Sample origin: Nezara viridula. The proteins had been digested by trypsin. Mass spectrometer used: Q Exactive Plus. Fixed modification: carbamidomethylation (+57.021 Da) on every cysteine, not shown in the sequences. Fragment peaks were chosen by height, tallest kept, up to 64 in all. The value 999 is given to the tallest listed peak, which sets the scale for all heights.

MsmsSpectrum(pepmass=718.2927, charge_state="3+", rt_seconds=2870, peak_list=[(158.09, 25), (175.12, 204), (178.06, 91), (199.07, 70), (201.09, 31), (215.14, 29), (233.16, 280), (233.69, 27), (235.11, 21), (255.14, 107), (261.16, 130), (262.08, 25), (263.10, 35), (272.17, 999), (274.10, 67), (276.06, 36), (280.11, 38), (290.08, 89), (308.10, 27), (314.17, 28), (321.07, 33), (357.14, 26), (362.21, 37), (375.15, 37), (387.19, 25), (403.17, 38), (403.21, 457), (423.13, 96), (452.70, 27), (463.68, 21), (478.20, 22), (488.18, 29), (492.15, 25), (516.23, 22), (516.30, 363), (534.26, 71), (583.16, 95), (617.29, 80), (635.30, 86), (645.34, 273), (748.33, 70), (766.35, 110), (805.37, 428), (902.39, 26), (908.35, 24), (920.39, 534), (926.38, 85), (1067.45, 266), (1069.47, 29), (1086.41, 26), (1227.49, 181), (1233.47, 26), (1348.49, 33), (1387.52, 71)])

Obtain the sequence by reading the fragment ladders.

With m/z 718.2927 and charge 3+, the precursor has a neutral mass of 2151.856 Da.

From a start of water plus a proton (19.018), the y ions read from the C-terminal end:
y1 175.12: +156.10 = R
y2 272.17: +97.05 = P
y3 403.21: +131.04 = M
y4 516.30: +113.09 = L/I
y5 645.34: +129.04 = E
y6 805.37: +160.03 = C(+57.02)
y7 920.39: +115.02 = D
y8 1067.45: +147.06 = F
y9 1227.49: +160.04 = C(+57.02)
y10 1387.52: +160.03 = C(+57.02)
Gap between the last y ion and the whole peptide (MH+): 765.34 = a stretch of undetermined residues

Series: b; read from: N-terminus; start: a proton (1.007):
b2 261.16: +260.15 = possibly F + L/I
b3 362.21: +101.05 = T
b5 534.26: +172.05 = possibly D + G
b6 635.30: +101.04 = T
b7 766.35: +131.05 = M
b8 926.38: +160.03 = C(+57.02)
b9 1086.41: +160.03 = C(+57.02)
b10 1233.47: +147.06 = F
b11 1348.49: +115.02 = D

Together the steps give [gap 260.15]T[gap 172.05]TMCCFDCELMPR, with each open stretch written as its mass. Leu and Ile weigh the same, so both are written L.

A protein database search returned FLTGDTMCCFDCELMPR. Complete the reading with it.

- FL: calculated 260.152, observed 260.15
- GD: calculated 172.048, observed 172.05
Calculated mass 2151.856 Da; observed 2151.856 Da.

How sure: 99%
Peak annotations:
m/z 272.17: y(2)
m/z 920.39: y(7)
m/z 403.21: y(3)
m/z 805.37: y(6)
m/z 516.30: y(4)
m/z 233.16: a(2)
m/z 645.34: y(5)
m/z 1067.45: y(8)
m/z 175.12: y(1)
m/z 1227.49: y(9)
m/z 261.16: b(2)
m/z 766.35: b(7)
m/z 255.14: y(2)-17
m/z 423.13: internal CFD
m/z 583.16: internal CCFD
m/z 290.08: internal CE
m/z 635.30: b(6)
m/z 926.38: b(8)
m/z 617.29: b(6)-18
m/z 1387.52: y(10)
m/z 534.26: b(5)
m/z 748.33: b(7)-18
m/z 274.10: internal TGD
m/z 280.11: internal CF-28
m/z 403.17: internal CEL
m/z 362.21: b(3)
m/z 375.15: internal TGDT
m/z 276.06: internal DC
m/z 263.10: internal FD
m/z 1348.49: b(11)
m/z 321.07: internal CC
m/z 215.14: internal LT
m/z 314.17: y(5)-18^2
m/z 308.10: internal CF
m/z 1233.47: b(10)
m/z 902.39: y(7)-18
m/z 1086.41: b(9)
m/z 158.09: y(1)-17
m/z 262.08: internal CE-28
m/z 387.19: internal LTGD
m/z 235.11: internal FD-28